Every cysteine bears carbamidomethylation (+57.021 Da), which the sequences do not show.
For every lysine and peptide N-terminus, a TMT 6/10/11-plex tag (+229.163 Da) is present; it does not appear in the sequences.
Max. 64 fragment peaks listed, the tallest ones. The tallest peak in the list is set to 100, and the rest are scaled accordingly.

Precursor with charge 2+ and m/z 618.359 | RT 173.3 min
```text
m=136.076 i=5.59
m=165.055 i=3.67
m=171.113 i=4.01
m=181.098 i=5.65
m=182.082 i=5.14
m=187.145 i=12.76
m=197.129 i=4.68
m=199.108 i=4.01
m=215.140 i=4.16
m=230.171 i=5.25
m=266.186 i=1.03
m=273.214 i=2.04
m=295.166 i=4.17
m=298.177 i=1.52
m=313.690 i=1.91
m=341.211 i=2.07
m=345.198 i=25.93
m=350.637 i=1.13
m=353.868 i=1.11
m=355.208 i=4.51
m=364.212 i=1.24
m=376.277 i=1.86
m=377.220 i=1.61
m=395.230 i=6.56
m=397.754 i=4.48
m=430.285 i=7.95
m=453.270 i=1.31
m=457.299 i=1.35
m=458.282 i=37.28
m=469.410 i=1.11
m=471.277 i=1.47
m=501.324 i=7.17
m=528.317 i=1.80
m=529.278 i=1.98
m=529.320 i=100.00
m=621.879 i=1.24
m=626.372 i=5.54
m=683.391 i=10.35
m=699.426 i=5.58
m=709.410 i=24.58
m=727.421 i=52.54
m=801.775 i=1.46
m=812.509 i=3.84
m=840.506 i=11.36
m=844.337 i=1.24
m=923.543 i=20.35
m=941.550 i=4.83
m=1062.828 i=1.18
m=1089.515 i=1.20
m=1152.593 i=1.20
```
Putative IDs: {"DIAPTLTLY": "very strong"}
Elemental formula: C55[13C]4H95N10[15N]O17
Monoisotopic mass: 1234.7012 Da
Bond coverage: 8 of 8
Measured neutral mass: 1234.703 Da
What each peak is: y1 = 182.082; y2 = 295.166; b1 = 345.198; b2 = 458.282; b3 = 529.320; b4 = 626.372; b5 = 727.421; b6 = 840.506; b7 = 941.550; b5-H2O = 709.410; b7-H2O = 923.543; a2 = 430.285; a3 = 501.324; a5 = 699.426; a6 = 812.509; internal PT-CO = 171.113; internal PT-H2O = 181.098; internal TL-CO = 187.145; internal TL-H2O = 197.129; internal PT = 199.108; internal TL = 215.140; Y immonium = 136.076; cleaved tag = 230.171

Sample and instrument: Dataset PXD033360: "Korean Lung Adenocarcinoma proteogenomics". Organism(s): Homo sapiens. Recorded for this sample: material: lung tissue; clinical group: never-smoker lung adenocarcinoma without EGFR or ALK alteration; extract: tryptic peptides, high-pH reversed-phase fraction, global proteome; fraction: 19. Protease used: trypsin. MS/MS on Q Exactive, fragmentation by HCD.